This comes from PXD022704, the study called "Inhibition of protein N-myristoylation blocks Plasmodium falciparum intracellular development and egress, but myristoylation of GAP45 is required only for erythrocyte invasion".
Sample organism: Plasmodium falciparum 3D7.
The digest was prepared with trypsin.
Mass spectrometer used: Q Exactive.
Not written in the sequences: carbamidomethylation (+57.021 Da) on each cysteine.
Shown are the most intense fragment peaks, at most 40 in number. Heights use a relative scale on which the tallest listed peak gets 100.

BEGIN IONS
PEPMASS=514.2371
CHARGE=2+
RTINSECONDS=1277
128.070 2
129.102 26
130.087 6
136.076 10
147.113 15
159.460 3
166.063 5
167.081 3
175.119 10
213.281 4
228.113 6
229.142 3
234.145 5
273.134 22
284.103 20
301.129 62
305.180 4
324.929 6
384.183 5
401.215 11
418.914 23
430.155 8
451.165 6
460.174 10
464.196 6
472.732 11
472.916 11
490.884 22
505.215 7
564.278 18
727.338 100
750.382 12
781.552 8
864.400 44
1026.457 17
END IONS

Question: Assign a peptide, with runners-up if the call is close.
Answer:
1. YHYYPER - 99%

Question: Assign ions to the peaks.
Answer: 136.076: imm Y | 175.119: y1 | 273.134: a2 | 301.129: b2 | 384.183: y3-17 | 401.215: y3 | 464.196: b3 | 564.278: y4 | 727.338: y5 | 864.400: y6